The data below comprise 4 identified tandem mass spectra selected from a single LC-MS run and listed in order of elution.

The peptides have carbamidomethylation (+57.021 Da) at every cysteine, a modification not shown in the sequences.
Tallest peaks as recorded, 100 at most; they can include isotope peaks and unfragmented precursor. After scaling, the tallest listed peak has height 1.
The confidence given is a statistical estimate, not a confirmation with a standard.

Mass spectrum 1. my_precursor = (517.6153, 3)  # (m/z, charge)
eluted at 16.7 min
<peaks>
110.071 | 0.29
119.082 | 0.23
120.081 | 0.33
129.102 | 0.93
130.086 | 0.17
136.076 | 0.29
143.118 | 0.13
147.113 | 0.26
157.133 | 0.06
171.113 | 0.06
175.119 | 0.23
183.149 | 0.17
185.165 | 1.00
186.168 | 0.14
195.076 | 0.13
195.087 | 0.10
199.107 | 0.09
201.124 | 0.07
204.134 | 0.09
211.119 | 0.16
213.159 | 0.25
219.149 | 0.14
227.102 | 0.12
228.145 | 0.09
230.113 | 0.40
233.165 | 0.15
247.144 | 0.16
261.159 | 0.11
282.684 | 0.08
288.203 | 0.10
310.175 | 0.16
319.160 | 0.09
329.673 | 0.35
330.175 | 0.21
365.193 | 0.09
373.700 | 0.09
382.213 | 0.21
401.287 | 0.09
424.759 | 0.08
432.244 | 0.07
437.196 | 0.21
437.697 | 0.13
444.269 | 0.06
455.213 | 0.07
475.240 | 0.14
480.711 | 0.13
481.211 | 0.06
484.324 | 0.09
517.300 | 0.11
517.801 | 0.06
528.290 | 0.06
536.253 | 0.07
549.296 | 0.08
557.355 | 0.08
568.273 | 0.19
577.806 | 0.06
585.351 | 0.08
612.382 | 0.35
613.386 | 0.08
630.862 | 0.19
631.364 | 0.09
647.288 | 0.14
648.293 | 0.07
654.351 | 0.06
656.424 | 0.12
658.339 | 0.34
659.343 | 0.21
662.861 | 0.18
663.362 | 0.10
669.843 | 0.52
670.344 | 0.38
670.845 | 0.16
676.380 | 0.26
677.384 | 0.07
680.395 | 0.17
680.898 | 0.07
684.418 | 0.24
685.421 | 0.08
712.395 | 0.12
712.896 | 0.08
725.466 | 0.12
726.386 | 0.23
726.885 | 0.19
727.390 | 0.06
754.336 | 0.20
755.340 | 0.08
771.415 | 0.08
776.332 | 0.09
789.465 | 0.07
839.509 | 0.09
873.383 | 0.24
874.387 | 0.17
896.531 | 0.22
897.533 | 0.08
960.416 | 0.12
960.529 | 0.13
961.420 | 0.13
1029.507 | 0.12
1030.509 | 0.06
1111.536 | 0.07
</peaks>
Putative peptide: VIARPFIGESGNYK
How sure: firm, 99%
Protein match: Phosphopentomutase (deoB, A3DD83)
Peak identities: 147.113: y1, 310.175: y2, 568.273: y5, 754.336: y7, 1111.536: y10, 669.843: y12++, 726.386: y13++, 213.159: b2, 684.418: b6, 129.102: y1-H2O, 130.086: y1-NH3, 185.165: a2, 656.424: a6, 120.081: Imm-F, 136.076: Imm-Y, 186.168: a2 isotope, 670.344: y12++ isotope, 670.845: y12++ 2nd isotope, 685.421: b6 isotope, 726.885: y13++ isotope, 727.390: y13++ 2nd isotope, 755.340: y7 isotope
Likely also present: KVGLGHGNLGAM[+15.9949]LLR (3+), giving 175.119: y1, 288.203: y2, 401.287: y3, 676.380: y6, 789.465: y7, 960.529: y9

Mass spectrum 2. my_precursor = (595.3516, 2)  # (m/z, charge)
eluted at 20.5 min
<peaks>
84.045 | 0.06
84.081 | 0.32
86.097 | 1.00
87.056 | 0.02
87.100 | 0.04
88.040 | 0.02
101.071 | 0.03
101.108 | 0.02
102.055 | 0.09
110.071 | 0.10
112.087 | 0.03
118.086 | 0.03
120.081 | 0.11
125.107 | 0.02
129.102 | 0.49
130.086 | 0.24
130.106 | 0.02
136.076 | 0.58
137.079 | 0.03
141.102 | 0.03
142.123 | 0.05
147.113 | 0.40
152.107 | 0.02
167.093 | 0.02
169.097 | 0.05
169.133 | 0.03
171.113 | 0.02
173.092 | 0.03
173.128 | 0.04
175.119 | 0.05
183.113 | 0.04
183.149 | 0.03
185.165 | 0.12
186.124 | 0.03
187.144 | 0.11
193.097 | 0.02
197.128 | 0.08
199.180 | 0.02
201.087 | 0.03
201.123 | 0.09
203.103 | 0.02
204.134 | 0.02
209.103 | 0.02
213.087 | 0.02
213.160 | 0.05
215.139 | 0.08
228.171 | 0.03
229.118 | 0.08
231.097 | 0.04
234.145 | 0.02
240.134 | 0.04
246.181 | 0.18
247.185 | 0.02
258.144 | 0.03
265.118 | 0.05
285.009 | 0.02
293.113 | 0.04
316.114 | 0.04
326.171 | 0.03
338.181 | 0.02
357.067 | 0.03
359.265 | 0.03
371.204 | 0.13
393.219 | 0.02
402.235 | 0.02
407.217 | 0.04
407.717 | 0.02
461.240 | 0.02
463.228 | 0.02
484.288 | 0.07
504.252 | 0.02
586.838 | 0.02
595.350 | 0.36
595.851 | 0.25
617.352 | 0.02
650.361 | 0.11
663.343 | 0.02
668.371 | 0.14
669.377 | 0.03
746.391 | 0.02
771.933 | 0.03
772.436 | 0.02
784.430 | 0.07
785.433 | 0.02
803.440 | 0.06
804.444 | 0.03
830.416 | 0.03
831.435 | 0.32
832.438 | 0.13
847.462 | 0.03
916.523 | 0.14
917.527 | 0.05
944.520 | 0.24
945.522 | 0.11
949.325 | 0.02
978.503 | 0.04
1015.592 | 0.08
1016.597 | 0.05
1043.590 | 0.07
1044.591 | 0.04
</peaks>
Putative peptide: RVDIPSYLVK
How sure: firm, 99%
Peak identities: 147.113: y1, 246.181: y2, 359.265: y3, 371.204: b3, 484.288: b4, 668.371: b6, 831.435: b7, 944.520: b8, 1043.590: b9, 129.102: y1-H2O, 130.086: y1-NH3, 228.171: y2-H2O, 650.361: b6-H2O, 407.217: b7-H2O++, 803.440: a7, 916.523: a8, 1015.592: a9, 586.838: p-NH3++, 595.350: p++, 185.165: int(LV-CO), 201.123: int(DI-CO), 213.160: int(LV), 229.118: int(DI), 326.171: int(DIP), 461.240: int(IPSY), 84.081: Imm-K-NH3, 86.097: Imm-L/I, 88.040: Imm-D, 101.108: Imm-K, 112.087: Imm-R-NH3, 136.076: Imm-Y, 87.100: Imm-L/I isotope, 130.106: y1-H2O isotope, 137.079: Imm-Y isotope, 247.185: y2 isotope, 407.717: b7-H2O++ isotope, 595.851: p++ isotope, 669.377: b6 isotope, 804.444: a7 isotope, 832.438: b7 isotope, 917.527: a8 isotope, 945.522: b8 isotope, 1016.597: a9 isotope, 1044.591: b9 isotope

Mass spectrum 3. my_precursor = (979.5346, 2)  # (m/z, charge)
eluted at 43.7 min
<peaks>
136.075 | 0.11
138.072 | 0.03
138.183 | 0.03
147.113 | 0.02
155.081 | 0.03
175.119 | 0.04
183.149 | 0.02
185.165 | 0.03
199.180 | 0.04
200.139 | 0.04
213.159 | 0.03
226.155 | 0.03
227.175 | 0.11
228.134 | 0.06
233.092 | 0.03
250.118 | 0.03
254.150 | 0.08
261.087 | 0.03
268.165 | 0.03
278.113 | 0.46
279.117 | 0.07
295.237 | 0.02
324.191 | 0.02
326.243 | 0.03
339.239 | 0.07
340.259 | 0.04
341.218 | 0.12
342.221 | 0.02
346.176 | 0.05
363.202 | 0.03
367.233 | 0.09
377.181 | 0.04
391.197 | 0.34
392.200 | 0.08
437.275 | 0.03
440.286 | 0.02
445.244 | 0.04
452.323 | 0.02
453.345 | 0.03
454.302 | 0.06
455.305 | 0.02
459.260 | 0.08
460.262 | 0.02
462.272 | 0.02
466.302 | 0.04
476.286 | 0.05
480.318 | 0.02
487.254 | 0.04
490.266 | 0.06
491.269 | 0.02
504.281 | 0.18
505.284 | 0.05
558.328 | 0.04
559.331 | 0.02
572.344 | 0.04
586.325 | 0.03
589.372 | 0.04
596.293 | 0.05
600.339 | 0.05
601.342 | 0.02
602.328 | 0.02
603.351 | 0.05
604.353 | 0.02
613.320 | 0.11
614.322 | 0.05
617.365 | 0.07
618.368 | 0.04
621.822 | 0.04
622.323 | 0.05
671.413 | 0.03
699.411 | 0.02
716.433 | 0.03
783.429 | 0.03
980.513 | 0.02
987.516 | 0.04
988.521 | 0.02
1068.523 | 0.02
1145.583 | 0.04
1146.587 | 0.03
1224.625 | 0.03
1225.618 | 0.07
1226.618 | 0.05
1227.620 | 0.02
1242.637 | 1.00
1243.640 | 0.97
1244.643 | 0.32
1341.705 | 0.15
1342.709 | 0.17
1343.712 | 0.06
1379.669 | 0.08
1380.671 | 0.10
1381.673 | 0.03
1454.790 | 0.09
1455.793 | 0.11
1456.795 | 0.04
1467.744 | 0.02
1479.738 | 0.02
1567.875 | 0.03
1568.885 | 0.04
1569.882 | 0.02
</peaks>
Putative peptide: YNILLVPGTGFGLPGHFR
How sure: firm, 99%
Protein match: Aminotransferase (Cthe_0580, A3DCY7)
Peak identities: 175.119: y1, 613.320: y5, 783.429: y7, 987.516: y9, 1145.583: y11, 1242.637: y12, 621.822: y12++, 1341.705: y13, 1454.790: y14, 1567.875: y15, 278.113: b2, 391.197: b3, 504.281: b4, 617.365: b5, 716.433: b6, 596.293: y5-NH3, 1224.625: y12-H2O, 1225.618: y12-NH3, 261.087: b2-NH3, 487.254: b4-NH3, 600.339: b5-NH3, 699.411: b6-NH3, 250.118: a2, 363.202: a3, 476.286: a4, 589.372: a5, 155.081: int(PG), 185.165: int(LV-CO), 199.180: int(IL-CO), 200.139: int(NI-CO), 213.159: int(LV), 227.175: int(IL), 228.134: int(NI), 254.150: int(VPG), 326.243: int(LLV), 340.259: int(ILL), 341.218: int(NIL), 454.302: int(NILL), 136.075: Imm-Y, 279.117: b2 isotope, 342.221: int(NIL) isotope, 392.200: b3 isotope, 455.305: int(NILL) isotope, 505.284: b4 isotope, 601.342: b5-NH3 isotope, 614.322: y5 isotope, 618.368: b5 isotope, 622.323: y12++ isotope, 988.521: y9 isotope, 1146.587: y11 isotope, 1226.618: y12-NH3 isotope, 1227.620: y12-NH3 2nd isotope, 1243.640: y12 isotope, 1244.643: y12 2nd isotope, 1342.709: y13 isotope, 1343.712: y13 2nd isotope, 1455.793: y14 isotope, 1456.795: y14 2nd isotope, 1568.885: y15 isotope, 1569.882: y15 2nd isotope
Likely also present: LPGVIVPENVTFTSDLEK (2+), giving 147.113: y1, 268.165: b3, 367.233: b4, 480.318: b5, 1379.669: y12

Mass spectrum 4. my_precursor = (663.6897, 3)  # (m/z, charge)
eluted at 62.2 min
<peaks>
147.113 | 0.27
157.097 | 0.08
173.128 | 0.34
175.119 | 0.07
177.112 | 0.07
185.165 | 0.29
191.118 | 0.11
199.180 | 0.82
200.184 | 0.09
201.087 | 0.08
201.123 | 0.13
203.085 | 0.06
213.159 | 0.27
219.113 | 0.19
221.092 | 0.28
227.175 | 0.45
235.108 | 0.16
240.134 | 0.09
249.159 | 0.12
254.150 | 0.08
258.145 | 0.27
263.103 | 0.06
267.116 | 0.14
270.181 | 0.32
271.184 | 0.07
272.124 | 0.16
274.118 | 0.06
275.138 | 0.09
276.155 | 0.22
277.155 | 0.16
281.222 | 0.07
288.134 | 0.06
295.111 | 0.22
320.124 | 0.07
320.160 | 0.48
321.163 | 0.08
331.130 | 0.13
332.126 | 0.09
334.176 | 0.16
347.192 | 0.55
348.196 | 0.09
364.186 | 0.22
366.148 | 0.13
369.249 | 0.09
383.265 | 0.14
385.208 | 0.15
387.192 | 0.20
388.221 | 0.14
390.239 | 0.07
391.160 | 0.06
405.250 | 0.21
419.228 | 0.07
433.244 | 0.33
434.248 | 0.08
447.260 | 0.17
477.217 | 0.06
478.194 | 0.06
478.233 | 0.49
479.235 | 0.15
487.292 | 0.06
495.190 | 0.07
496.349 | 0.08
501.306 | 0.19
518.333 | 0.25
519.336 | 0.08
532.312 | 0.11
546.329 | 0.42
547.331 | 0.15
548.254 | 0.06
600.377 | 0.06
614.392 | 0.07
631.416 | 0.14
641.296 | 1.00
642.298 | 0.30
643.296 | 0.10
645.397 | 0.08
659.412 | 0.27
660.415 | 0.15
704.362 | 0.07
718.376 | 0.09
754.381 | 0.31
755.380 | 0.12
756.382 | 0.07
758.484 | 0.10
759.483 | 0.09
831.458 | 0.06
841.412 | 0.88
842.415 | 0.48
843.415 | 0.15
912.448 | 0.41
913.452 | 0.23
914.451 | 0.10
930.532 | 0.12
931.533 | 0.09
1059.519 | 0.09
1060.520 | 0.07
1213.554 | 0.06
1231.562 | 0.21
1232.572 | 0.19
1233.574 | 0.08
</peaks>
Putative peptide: LLYGVLVGDFASIYMAEK
How sure: good, 90%
Protein match: Bifunctional glucose-6-phosphate/mannose-6-phosphate isomerase C-terminal domain-containing protein (COPRO5265_1302, B5YA06)
Peak identities: 147.113: y1, 276.155: y2, 347.192: y3, 478.233: y4, 641.296: y5, 754.381: y6, 841.412: y7, 912.448: y8, 1059.519: y9, 1231.562: y11, 227.175: b2, 390.239: b3, 447.260: b4, 546.329: b5, 659.412: b6, 758.484: b7, 930.532: b9, 258.145: y2-H2O, 1213.554: y11-H2O, 199.180: a2, 518.333: a5, 631.416: a6, 157.097: int(GV), 173.128: int(SI-CO), 185.165: int(VL-CO), 191.118: int(FA-CO), 201.087: int(AE), 201.123: int(SI), 203.085: int(MA), 213.159: int(VL), 219.113: int(FA), 221.092: int(YG), 235.108: int(DF-CO), 249.159: int(LY-CO), 263.103: int(DF), 267.116: int(YM-CO), 270.181: int(GVL), 272.124: int(VGD), 277.155: int(LY), 295.111: int(YM), 320.124: int(GDF), 320.160: int(YGV), 332.126: int(MAE), 334.176: int(LYG), 364.186: int(SIY), 366.148: int(YMA), 369.249: int(GVLV), 385.208: int(LVGD), 391.160: int(GDFA), 419.228: int(FASI), 433.244: int(LYGV), 479.235: int(IYMA), 495.190: int(YMAE), 200.184: a2 isotope, 271.184: int(GVL) isotope, 321.163: int(YGV) isotope, 348.196: y3 isotope, 434.248: int(LYGV) isotope, 519.336: a5 isotope, 547.331: b5 isotope, 642.298: y5 isotope, 643.296: y5 2nd isotope, 660.415: b6 isotope, 755.380: y6 isotope, 756.382: y6 2nd isotope, 759.483: b7 isotope, 842.415: y7 isotope, 843.415: y7 2nd isotope, 913.452: y8 isotope, 914.451: y8 2nd isotope, 931.533: b9 isotope, 1060.520: y9 isotope, 1232.572: y11 isotope, 1233.574: y11 2nd isotope

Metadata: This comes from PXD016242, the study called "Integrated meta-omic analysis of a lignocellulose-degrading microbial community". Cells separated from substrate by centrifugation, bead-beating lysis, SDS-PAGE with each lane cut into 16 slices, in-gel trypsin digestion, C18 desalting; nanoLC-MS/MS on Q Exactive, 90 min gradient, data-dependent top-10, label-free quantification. Digestion of the proteins employed trypsin. Peptides were fragmented with HCD and the spectra were recorded on Q Exactive.